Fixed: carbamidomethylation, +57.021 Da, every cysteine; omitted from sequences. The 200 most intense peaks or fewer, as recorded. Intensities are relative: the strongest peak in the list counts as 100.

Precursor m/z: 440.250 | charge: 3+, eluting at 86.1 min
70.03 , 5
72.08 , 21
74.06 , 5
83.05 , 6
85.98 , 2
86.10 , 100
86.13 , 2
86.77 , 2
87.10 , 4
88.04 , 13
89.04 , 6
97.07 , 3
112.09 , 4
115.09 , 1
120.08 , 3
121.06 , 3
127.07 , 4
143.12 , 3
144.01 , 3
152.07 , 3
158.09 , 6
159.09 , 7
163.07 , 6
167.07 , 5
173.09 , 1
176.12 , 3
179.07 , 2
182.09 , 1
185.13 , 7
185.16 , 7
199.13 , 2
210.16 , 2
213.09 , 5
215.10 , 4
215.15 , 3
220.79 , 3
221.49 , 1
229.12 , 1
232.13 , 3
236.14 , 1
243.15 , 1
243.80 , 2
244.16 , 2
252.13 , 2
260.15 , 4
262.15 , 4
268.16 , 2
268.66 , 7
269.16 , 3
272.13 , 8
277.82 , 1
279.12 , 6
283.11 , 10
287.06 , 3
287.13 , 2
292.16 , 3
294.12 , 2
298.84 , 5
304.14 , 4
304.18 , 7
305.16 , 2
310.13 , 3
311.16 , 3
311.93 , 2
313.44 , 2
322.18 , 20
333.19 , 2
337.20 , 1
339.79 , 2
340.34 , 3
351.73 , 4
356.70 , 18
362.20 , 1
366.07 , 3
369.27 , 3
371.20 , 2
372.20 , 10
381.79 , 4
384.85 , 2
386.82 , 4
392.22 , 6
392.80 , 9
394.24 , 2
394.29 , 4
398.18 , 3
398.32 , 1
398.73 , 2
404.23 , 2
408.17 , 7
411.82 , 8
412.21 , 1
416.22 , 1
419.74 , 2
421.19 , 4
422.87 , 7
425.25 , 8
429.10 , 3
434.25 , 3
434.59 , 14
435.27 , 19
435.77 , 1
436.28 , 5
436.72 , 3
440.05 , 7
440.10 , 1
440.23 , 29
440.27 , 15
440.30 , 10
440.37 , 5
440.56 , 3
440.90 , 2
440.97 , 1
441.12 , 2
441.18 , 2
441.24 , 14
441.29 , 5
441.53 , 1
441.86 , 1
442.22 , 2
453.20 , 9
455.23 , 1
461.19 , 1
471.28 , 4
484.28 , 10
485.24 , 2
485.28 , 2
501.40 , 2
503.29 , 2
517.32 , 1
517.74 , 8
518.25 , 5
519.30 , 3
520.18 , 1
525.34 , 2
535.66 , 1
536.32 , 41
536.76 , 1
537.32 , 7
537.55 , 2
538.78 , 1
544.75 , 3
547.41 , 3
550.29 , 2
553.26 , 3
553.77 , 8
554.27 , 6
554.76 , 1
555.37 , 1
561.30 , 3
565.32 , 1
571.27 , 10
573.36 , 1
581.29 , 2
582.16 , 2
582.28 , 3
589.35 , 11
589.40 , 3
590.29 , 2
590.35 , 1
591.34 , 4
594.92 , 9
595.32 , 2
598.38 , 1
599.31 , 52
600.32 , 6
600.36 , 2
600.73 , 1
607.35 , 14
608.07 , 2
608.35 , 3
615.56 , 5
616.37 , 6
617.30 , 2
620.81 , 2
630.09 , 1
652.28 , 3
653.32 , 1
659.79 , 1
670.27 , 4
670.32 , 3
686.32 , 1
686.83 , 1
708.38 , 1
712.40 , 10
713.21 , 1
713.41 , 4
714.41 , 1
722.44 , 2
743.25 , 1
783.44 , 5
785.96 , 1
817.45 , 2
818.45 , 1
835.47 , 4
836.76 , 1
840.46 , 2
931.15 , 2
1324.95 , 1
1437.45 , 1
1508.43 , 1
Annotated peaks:
322.18: y2 +FR
435.27: y3 +I
536.32: y4 +T
268.66: y4++
607.35: y5 +A
304.18: y5++
835.47: y7 +DI
272.13: b2 +RD
371.20: b3 +V
484.28: b4 +L
599.31: b5 +D
712.40: b6 +I
356.70: b6++
783.44: b7 +A
392.22: b7++
158.09: y1-NH3
305.16: y2-NH3
519.30: y4-NH3
260.15: y4-NH3++
589.35: y5-H2O
817.45: y7-H2O
582.28: b5-NH3
434.25: precursor-H2O+++
185.13: internal IA
229.12: internal LD
72.08: V immonium
74.06: T immonium
86.10: L/I immonium
88.04: D immonium
112.09: R-NH3 immonium
120.08: F immonium
87.10: L/I immonium 13C
269.16: y4++ 13C
436.28: y3 13C
485.28: b4 13C
600.32: b5 13C
608.35: y5 13C
713.41: b6 13C
714.41: b6 13C2
818.45: y7-H2O 13C
Suggested sequence: RDVLDIATIFR, probable, 90%
Mods: none
Molecular formula: C59H99N17O17
Cleavages seen: 8 of 10
Order not shown by the fragments: R1-D2, F10-R11

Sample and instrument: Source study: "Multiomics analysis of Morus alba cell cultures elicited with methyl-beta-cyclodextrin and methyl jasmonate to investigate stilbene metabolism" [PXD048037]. Organism of origin: Morus alba. Recorded for this sample: material: suspension culture cells; extract: total protein, phenol extraction, tryptic digest. Proteolysis: trypsin. The spectra come from 6550 iFunnel Q-TOF LC/MS, and fragmentation was by CID.